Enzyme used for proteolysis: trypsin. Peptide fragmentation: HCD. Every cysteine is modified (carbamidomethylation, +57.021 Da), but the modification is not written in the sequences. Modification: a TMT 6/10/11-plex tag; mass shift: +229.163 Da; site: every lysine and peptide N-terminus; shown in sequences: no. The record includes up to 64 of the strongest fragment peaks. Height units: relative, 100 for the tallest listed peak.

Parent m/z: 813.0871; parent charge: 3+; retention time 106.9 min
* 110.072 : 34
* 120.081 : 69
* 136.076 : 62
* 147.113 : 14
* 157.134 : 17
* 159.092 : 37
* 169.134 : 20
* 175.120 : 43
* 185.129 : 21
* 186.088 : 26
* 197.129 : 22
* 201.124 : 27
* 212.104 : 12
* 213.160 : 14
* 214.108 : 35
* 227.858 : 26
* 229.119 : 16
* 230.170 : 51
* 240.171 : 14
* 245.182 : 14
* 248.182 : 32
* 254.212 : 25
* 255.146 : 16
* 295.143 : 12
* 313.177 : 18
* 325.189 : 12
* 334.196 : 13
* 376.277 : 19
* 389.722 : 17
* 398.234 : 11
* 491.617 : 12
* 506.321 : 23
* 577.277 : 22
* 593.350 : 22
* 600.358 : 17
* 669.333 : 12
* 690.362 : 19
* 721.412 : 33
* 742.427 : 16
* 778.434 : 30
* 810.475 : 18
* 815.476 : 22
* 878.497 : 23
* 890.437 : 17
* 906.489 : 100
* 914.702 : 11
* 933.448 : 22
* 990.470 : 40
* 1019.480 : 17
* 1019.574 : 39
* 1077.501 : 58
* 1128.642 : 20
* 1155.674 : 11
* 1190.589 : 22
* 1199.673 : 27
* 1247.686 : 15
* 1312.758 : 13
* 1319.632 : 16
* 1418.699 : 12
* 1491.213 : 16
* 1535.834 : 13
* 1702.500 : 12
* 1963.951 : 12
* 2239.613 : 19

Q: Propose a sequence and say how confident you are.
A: YLSQGQIVEISGGGELMSSPR, probable, 90%

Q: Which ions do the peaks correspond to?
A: 136.076 immonium Y | 175.120 y1 | 230.170 whole tag | 255.146 y2-NH3 | 506.321 b2 | 577.277 y5 | 593.350 b3 | 690.362 y6 | 721.412 b4 | 778.434 b5 | 878.497 a6 | 906.489 b6 | 933.448 y9 | 990.470 y10 | 1019.574 b7 | 1077.501 y11 | 1190.589 y12 | 1247.686 b9 | 1319.632 y13 | 1418.699 y14